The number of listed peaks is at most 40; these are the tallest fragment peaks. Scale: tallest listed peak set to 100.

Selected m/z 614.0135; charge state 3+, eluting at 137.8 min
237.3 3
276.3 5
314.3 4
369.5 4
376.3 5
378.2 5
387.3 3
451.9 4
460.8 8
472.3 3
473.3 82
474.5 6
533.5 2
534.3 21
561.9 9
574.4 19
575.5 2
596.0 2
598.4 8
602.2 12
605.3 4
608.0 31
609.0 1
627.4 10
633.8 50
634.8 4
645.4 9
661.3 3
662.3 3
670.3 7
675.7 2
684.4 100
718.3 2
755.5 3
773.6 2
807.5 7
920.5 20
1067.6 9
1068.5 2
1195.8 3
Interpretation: [+229.1629]-SVFEN[+0.9840]LFQATPK[+229.1629]
P(correct): 90%
Alternatives: none
PTMs: a TMT 6/10/11-plex tag on the N-terminus, deamidation on N5 and a TMT 6/10/11-plex tag on K12; Chemical formula: C80[13C]8H136N16[15N]2O24; Precursor mass error: +0.1 ppm; Share of listed intensity explained: 82%; Measured neutral mass: 1839.019 Da; Order not fixed by the main ion series: S1-N5, L6-F7
Matched peaks: b10++ at 684.4, y2 at 473.3, b9++ at 633.8, precursor-H2O+++ at 608.0, b7++ at 534.3, y6 or b6 at 920.5, y3 at 574.4, y4-H2O at 627.4, y4 at 645.4, b7 at 1067.6, b8++ at 598.4, b5 at 807.5, y2 13C at 474.5, y1 at 376.3, y5-H2O at 755.5, b8 at 1195.8, y5++ at 387.3, y2++ at 237.3, y5 at 773.6, b7 13C at 1068.5, y3 13C at 575.5

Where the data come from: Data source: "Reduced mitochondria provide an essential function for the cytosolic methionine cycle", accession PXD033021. Origin (species): Paratrimastix pyriformis. Digestion enzyme: trypsin. Run on Orbitrap Fusion, fragmented with CID. Fragment m/z values are accurate only to about 0.5.